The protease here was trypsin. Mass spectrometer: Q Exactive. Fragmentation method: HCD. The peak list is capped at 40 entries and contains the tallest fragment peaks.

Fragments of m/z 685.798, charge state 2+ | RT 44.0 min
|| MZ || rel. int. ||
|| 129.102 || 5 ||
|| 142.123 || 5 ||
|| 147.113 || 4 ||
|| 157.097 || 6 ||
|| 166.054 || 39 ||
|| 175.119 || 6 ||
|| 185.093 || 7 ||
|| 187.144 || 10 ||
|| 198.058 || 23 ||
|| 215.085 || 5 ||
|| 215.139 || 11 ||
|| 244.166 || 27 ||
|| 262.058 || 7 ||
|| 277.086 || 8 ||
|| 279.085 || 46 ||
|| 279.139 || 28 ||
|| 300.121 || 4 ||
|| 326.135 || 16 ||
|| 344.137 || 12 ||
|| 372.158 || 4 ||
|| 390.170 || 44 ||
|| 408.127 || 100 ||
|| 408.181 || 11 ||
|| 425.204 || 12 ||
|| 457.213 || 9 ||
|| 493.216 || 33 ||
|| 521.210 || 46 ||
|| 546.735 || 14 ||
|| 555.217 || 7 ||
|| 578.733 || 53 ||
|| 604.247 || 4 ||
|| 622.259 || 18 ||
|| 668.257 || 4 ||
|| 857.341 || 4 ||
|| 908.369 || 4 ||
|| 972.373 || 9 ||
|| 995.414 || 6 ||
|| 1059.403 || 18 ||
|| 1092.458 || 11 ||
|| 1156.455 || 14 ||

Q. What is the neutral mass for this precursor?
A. 1369.581 Da, calculated as (m/z − 1.00728) × 2.

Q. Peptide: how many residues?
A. Residue count: 11.

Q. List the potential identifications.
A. LTPSDDEM[Oxidation]YQR
Confidence in the match: almost certain, 99%

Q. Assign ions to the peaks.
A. y1 (175.119), a2 (187.144), b2 (215.139), internal PSD (300.121), y9-64^2+ (546.735), y9^2+ (578.733), y6 (857.341), y7-64 (908.369), y7 (972.373), y8 (1059.403), y9-64 (1092.458), y9 (1156.455)